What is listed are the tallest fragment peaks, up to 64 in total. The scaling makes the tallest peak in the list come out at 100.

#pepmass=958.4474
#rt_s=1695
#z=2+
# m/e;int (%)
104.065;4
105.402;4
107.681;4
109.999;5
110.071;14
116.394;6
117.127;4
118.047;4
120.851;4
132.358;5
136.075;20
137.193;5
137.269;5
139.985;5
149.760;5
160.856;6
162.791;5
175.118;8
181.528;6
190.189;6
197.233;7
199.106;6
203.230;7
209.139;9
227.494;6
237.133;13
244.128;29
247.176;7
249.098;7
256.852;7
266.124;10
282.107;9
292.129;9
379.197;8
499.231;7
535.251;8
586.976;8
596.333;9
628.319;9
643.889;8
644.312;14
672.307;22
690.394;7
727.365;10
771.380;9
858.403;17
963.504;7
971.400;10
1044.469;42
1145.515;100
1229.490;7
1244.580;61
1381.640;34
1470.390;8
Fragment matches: y11 (1145.515), y12 (1244.580), y10 (1044.469), y13 (1381.640), b3 (244.128), b6 (672.307), Y immonium (136.075), y8 (858.403), a6 (644.312), H immonium (110.071), internal HV (237.133), internal QH (266.124), y7 (727.365), internal YQ (292.129), b7 (771.380), internal HV-28 (209.139), b5 (535.251), y1 (175.118)
Match: SGVYQHVTGEMMGGHAVR
Probability correct: 99%
Calculated mass: 1914.8829 Da
Intensity explained: 66%
Bonds covered: 8 of 17
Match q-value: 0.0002
Measured neutral mass: 1914.880 Da

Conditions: Species sampled: Felis catus. The sample: material: kidney cortex. Enzyme used for proteolysis: trypsin. Instrument = Orbitrap Fusion Lumos.